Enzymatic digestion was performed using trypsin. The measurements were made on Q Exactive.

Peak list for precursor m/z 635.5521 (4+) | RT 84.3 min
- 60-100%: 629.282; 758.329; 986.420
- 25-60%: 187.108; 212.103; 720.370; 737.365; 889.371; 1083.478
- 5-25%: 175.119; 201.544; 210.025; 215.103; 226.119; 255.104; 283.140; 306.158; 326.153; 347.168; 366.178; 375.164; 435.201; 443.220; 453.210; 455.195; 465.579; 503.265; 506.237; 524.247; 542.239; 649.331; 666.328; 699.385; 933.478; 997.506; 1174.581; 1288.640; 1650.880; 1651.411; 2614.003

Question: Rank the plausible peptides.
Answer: APGGPGSPVKGPGYYAPPMEGEHMR
Estimated probability: 99%

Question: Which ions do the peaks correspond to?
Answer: {"175.119": "y1", "212.103": "int. PGG", "226.119": "b3", "283.140": "b4", "306.158": "y2", "326.153": "int. PPM", "366.178": "int. PGGPG", "375.164": "int. GPGY", "443.220": "y3", "453.210": "int. PGGPGS", "455.195": "int. GYYA", "506.237": "b7-H2O", "524.247": "b7", "542.239": "y9^2", "629.282": "y5", "720.370": "b9", "758.329": "y6", "889.371": "y7", "986.420": "y8", "1083.478": "y9"}

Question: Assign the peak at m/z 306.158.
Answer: The peak at m/z 306.158 is y2: the last 2 residues (MR), charge 1+.

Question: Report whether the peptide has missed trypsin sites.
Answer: The missed-cleavage count is 1, with no cut after K10.

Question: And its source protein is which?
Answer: Uncharacterized protein (LtaPh_2409100, A0A640KI98, Leishmania tarentolae), residues 709 to 733.